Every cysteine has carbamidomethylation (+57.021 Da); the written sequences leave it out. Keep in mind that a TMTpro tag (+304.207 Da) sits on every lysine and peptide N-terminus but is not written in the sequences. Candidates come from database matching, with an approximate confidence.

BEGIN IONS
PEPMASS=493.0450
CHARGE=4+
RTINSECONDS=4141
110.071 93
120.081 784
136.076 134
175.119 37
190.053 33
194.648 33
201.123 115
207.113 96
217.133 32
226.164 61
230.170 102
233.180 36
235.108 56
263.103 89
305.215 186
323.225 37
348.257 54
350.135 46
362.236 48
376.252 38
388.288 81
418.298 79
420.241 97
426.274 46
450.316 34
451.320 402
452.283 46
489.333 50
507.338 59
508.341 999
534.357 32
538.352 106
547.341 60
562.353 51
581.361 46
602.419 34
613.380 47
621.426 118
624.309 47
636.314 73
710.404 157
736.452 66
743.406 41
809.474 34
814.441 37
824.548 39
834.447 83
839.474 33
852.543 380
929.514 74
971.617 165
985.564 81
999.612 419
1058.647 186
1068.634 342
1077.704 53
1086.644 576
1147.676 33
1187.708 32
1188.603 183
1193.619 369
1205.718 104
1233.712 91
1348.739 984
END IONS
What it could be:
1. DKFSFDLGK, almost certain, 99%
Elemental formula: C73[13C]21H148N14[15N]6O24 | Calculated monoisotopic mass: 1968.1502 Da | Share of listed intensity explained: 68% | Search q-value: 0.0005 | Source protein: Peptidyl-prolyl cis-trans isomerase FKBP4 (Fkbp4, Q9QVC8) | Residues: 75-83 | Taxon: Rattus norvegicus | Precursor neutral mass: 1968.151 Da | Order not fixed by the main ion series: none
Peak identities:
451.320	y1
226.164	y1++
508.341	y2
621.426	y3
736.452	y4
420.241	b1
852.543	b2
999.612	b3
1086.644	b4
1233.712	b5
1348.739	b6
1068.634	b4-H2O
824.548	a2
971.617	a3
1058.647	a4
1205.718	a5
207.113	int FS-CO
235.108	int FS
263.103	int FD
350.135	int SFD
120.081	imm. F
305.215	intact tag

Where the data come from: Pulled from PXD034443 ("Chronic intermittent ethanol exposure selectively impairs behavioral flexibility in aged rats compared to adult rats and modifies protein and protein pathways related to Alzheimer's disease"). Origin (species): Rattus norvegicus. The sample: material: hippocampus; time: young adult (8 weeks old at start); tmt mix: ethanol gavage and water gavage rats; fraction: 13. Digestion: trypsin. Mass spectrometer used: Q Exactive HF.